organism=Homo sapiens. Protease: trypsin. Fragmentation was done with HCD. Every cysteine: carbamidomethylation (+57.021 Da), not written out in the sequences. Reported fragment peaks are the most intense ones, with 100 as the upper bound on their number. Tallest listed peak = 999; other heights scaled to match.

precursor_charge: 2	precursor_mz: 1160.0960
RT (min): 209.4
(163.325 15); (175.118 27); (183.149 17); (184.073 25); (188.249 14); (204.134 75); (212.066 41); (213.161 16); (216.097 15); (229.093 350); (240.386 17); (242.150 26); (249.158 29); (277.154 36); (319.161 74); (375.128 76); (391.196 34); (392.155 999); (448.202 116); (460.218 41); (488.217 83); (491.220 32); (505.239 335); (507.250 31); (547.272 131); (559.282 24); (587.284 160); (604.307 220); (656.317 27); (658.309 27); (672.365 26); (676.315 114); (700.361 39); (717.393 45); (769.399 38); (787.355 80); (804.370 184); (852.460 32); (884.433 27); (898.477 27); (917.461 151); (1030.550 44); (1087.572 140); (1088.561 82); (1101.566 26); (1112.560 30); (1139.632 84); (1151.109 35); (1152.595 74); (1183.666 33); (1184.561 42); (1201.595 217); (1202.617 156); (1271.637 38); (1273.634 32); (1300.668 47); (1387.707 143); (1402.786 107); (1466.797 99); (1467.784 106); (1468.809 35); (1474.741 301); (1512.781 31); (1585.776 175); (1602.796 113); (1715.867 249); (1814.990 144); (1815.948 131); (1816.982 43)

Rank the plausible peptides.
- NNYIVLQSSVNGLIQEVEDGK [confident]

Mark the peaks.
204.134 [y2] | 319.161 [y3] | 448.202 [y4] | 547.272 [y5] | 676.315 [y6] | 804.370 [y7] | 917.461 [y8] | 1030.550 [y9] | 1087.572 [y10] | 1201.595 [y11] | 1300.668 [y12] | 1387.707 [y13] | 1474.741 [y14] | 1602.796 [y15] | 1715.867 [y16] | 229.093 [b2] | 392.155 [b3] | 505.239 [b4] | 604.307 [b5] | 717.393 [b6] | 658.309 [y6-H2O] | 787.355 [y7-NH3] | 1585.776 [y15-NH3] | 212.066 [b2-NH3] | 375.128 [b3-NH3] | 488.217 [b4-NH3] | 587.284 [b5-NH3] | 700.361 [b6-NH3] | 1101.566 [b10-NH3] | 1271.637 [b12-H2O] | 213.161 [internal-IV] | 216.097 [internal-QS] | 242.150 [internal-LQ] | 249.158 [internal-YI-CO] | 277.154 [internal-YI] | 391.196 [internal-NYI]

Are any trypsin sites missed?
Zero.

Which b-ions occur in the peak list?
b2, b3, b4, b5 and b6.